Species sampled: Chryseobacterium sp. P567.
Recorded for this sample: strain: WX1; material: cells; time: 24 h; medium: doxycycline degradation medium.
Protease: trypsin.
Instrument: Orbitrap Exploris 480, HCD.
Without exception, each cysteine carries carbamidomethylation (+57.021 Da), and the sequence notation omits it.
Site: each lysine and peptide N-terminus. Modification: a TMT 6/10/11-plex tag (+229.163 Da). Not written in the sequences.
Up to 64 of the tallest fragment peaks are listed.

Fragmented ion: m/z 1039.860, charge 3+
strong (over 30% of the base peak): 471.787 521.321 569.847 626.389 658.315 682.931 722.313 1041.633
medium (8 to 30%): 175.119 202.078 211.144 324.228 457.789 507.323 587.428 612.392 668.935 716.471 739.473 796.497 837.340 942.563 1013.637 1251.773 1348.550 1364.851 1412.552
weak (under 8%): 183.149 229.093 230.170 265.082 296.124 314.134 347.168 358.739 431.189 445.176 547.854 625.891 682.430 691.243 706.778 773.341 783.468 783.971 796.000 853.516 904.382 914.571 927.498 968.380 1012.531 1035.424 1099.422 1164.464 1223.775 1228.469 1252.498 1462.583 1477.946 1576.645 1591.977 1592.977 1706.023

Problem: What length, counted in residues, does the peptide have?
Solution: It has 23 residues.

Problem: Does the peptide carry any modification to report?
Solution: Yes, this peptide has oxidation on M21.

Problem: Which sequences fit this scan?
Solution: KEPEVPILINNPSEMMDPSTM[+15.9949]DR (0.99)

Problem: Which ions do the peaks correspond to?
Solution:
626.389: b7 2+
682.931: b8 2+
521.321: b5 2+
722.313: y6
658.315: y6-CH4SO
569.847: b6 2+
1041.633: b5
471.787: b4 2+
942.563: b4
1348.550: y12-CH4SO
716.471: b2
739.473: b9 2+
796.497: b10 2+
1412.552: y12
1251.773: b7
175.119: y1
211.144: internal-PI
324.228: internal-PIL
1364.851: b8
1013.637: a5
837.340: y7
587.428: b1
183.149: internal-PI-CO
358.739: b2 2+
968.380: y8
853.516: b11 2+
1099.422: y9
230.170: whole tag
1576.645: y14-CH4SO
1477.946: b9
1035.424: y9-CH4SO
314.134: internal-PSE
706.778: y12 2+
691.243: internal-PSEMMD
904.382: y8-CH4SO
1706.023: b11
773.341: y7-CH4SO
296.124: internal-PSE-H2O
1164.464: y10-CH4SO
1228.469: y10
1592.977: b10 isotope
229.093: internal-NN
914.571: a4
445.176: internal-PSEM
1223.775: a7
1591.977: b10

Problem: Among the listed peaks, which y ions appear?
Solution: y1, y6, y7, y8, y9, y10 and y12.